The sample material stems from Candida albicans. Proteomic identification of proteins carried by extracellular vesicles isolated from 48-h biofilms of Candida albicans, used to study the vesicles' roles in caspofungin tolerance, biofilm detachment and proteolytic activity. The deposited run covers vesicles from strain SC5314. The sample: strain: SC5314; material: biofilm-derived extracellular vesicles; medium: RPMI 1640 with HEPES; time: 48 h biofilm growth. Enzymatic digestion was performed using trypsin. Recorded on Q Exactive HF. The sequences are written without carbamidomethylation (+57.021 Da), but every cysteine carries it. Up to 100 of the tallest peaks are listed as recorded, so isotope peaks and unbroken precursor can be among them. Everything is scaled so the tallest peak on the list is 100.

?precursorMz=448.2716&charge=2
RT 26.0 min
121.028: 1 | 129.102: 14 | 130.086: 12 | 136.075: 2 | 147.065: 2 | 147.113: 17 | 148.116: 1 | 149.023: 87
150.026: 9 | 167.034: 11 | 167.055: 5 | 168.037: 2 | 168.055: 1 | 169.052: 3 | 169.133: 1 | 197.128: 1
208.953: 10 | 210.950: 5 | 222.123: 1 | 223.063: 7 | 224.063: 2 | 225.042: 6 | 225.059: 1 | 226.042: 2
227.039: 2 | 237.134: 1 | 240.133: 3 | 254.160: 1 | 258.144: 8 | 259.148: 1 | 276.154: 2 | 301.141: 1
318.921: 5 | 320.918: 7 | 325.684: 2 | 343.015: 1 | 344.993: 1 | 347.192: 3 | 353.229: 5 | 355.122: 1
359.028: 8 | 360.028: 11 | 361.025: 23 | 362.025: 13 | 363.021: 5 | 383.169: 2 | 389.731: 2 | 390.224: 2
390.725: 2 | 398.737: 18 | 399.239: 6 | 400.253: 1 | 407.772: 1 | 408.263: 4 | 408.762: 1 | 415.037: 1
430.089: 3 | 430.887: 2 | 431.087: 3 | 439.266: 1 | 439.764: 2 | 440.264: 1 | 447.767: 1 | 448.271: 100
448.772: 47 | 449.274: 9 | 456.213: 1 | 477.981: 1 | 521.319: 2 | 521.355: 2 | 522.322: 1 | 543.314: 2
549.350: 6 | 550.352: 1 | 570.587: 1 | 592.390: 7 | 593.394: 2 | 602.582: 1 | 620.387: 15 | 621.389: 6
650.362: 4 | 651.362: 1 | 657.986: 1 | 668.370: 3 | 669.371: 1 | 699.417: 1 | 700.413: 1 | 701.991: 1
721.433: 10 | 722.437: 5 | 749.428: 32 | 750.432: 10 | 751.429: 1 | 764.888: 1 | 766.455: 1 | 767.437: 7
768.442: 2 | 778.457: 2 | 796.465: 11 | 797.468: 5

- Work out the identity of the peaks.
  y1-18 (129.102), y1-17 (130.086), y1 (147.113), y1 isotope (148.116), a2 (169.133), b2 (197.128), y2-18 (258.144), y2-18 isotope (259.148), y2 (276.154), y3 (347.192), b3 (353.229), y7-18^2+ (389.731), y7-17^2+ (390.224), y7-17^2+ isotope (390.725), y7^2+ (398.737), y7^2+ isotope (399.239), precursor-18^2+ (439.266), precursor-18^2+ isotope (439.764), precursor-18^2+ 2nd isotope (440.264), precursor^2+ (448.271), precursor^2+ isotope (448.772), precursor^2+ 2nd isotope (449.274), internal PRPVA (521.319), a5 (521.355), internal PRPVA isotope (522.322), y5 (543.314), b5 (549.350), b5 isotope (550.352), a6 (592.390), a6 isotope (593.394), b6 (620.387), b6 isotope (621.389), internal PRPVAE (650.362), internal PRPVAE isotope (651.362), y6 (699.417), a7 (721.433), a7 isotope (722.437), b7 (749.428), b7 isotope (750.432), b7 2nd isotope (751.429), y7-18 (778.457), y7 (796.465), y7 isotope (797.468)

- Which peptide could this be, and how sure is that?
  #1 VPRPVAEK	very strong, 99%

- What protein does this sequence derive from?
  V-type proton ATPase catalytic subunit A (TFP1, Q5AJB1), residues 220 to 227.